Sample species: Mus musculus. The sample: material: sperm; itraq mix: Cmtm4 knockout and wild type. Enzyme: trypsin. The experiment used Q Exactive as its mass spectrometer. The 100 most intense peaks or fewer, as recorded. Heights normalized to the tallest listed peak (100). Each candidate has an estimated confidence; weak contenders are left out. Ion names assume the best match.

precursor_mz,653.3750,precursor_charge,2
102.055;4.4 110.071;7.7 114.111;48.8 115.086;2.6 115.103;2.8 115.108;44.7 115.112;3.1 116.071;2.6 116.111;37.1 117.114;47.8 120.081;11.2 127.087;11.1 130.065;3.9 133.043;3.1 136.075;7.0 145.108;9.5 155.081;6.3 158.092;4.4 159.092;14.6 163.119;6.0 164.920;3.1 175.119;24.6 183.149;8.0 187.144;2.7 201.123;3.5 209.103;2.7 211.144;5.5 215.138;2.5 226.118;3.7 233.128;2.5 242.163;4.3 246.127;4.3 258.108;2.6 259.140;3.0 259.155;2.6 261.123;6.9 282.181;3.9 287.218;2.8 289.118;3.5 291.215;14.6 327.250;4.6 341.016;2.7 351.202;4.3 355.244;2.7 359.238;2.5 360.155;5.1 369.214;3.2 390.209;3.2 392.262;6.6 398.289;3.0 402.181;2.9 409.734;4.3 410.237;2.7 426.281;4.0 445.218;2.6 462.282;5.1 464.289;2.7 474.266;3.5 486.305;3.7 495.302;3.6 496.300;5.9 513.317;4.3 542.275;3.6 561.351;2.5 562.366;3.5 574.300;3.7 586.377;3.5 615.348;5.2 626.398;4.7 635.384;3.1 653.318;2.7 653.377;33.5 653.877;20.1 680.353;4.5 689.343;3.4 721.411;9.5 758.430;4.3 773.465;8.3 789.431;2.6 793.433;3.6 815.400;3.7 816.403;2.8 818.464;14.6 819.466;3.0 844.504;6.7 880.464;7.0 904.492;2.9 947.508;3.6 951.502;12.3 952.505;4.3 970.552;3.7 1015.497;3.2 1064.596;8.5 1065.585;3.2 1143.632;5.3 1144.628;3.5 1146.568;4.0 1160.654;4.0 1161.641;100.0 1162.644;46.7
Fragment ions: y1 (175.119), y5 (680.353), y6 (793.433), y7 (880.464), y8 (951.502), y9 (1064.596), b1 (242.163), b2 (355.244), b3 (426.281), b4 (513.317), b5 (626.398), b6 (773.465), b7 (844.504), y1-NH3 (158.092), y2-NH3 (259.140), y3-NH3 (445.218), b4-H2O (495.302), a2 (327.250), a3 (398.289), precursor²⁺ (653.377), F immonium (120.081), W immonium (159.092), intact tag (145.108), tag reporter (114.111), tag reporter (115.103), tag reporter (115.108), tag reporter (115.112), tag reporter (116.111), tag reporter (117.114), precursor²⁺ iso1 (653.877), y8 iso1 (952.505)
Call: [iTRAQ4plex]-PIASIFAWTR
Conf.: confident, 99%
Precursor mass error: -0.6 ppm; Explained intensity: 47%; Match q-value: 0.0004; From protein: Isocitrate dehydrogenase [NADP], mitochondrial (Idh2, P54071); Position in protein: 368-377; Species: Mus musculus; Observed mass: 1304.735 Da; Order not fixed by the main ion series: W8-T9